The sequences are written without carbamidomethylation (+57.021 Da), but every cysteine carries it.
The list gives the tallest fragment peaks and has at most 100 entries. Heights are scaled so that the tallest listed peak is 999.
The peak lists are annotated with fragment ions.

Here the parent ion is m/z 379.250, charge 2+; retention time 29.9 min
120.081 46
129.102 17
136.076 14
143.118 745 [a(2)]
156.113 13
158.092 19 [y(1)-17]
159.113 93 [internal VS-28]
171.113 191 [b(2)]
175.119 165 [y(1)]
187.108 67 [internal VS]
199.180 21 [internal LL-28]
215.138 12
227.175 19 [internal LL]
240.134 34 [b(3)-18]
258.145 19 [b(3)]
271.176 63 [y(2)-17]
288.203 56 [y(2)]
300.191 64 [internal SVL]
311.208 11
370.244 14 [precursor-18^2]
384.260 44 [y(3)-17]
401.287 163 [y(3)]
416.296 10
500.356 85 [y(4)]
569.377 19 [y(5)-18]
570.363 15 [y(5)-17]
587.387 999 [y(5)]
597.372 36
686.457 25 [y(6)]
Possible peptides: {"AVSVLLR": "favoured, 80%", "AVSVILR": "outside chance, 15%"}
Mass alone cannot separate the I and L versions.
Neutral mass: 756.485 Da

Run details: The study's record names Homo sapiens and Mycobacterium tuberculosis H37Rv. The proteins were cleaved with trypsin. MS/MS acquired on Q Exactive HF-X.